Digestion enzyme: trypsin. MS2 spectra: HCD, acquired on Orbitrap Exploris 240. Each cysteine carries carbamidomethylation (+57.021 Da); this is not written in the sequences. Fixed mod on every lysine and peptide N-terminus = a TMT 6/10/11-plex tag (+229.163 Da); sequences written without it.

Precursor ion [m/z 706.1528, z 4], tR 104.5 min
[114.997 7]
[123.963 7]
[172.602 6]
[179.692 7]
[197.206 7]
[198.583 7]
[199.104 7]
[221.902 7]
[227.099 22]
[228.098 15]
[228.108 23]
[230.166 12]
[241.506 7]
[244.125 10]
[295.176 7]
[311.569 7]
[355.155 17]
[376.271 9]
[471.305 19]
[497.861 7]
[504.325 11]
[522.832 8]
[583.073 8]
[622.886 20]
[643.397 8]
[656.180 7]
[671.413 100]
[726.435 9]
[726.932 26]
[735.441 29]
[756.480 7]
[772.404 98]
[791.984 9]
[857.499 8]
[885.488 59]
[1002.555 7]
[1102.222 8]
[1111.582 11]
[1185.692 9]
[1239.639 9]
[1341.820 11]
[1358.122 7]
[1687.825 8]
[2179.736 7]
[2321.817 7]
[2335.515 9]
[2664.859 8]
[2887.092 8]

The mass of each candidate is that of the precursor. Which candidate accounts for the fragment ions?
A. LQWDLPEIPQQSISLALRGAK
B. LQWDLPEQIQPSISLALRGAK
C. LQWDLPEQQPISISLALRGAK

Answer: B
b and y ions that find a matching peak: 8 for A, 13 for B and 10 for C.

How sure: very high
Assignments:
376.271	y1
504.325	y3
522.832	y8(2+)
622.886	y10(2+)
1341.820	y11
671.413	y11(2+)
735.441	y12(2+)
791.984	y13(2+)
471.305	b2
772.404	b4
885.488	b5
1111.582	b7
1239.639	b8
643.397	y4-17
756.480	y5-17
726.435	y12-18(2+)
726.932	y12-17(2+)
857.499	a5
199.104	int PE-28
227.099	int PE
355.155	int PEQ
230.166	tag ion